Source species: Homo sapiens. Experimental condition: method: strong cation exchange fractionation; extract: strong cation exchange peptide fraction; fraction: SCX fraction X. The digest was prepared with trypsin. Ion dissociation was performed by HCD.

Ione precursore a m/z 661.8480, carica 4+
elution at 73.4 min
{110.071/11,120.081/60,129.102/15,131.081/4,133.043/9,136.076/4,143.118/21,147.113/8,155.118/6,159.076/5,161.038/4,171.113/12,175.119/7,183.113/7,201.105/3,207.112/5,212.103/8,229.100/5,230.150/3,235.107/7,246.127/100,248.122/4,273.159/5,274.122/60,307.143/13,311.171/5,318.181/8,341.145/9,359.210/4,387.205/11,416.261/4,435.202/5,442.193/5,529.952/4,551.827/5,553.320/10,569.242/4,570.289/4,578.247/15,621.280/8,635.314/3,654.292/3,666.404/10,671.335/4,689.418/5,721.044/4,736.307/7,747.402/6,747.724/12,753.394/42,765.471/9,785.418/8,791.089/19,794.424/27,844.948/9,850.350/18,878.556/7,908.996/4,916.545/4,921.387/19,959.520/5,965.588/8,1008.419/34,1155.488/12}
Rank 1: C[+57.0215]IIPNETKTPGAMEHSLVLHQLR [near certain, 99%]
Elemental formula: C114H190N34O34S2
Theoretical neutral mass: 2643.3625 Da
Precursor mass error: +0.1 ppm
Intensity explained: 54%
Bonds covered: 15 of 22
Source protein: Myosin-3 (MYH3, P11055)
Species: Homo sapiens
Observed mass: 2643.363 Da
Assignments:
| m/z | ion |
|---|---|
| 175.119 | y1 |
| 416.261 | y3 |
| 553.320 | y4 |
| 666.404 | y5 |
| 765.471 | y6 |
| 878.556 | y7 |
| 965.588 | y8 |
| 551.827 | y9++ |
| 794.424 | y14++ |
| 529.952 | y14+++ |
| 844.948 | y15++ |
| 908.996 | y16++ |
| 959.520 | y17++ |
| 721.044 | y19+++ |
| 753.394 | y20+++ |
| 791.089 | y21+++ |
| 274.122 | b2 |
| 387.205 | b3 |
| 785.418 | y14-H2O++ |
| 133.043 | a1 |
| 246.127 | a2 |
| 359.210 | a3 |
| 212.103 | internal PN |
| 230.150 | internal TK |
| 341.145 | internal PNE |
| 442.193 | internal PNET |
| 570.289 | internal PNETK |
| 671.335 | internal PNETKT |
| 110.071 | imm. H |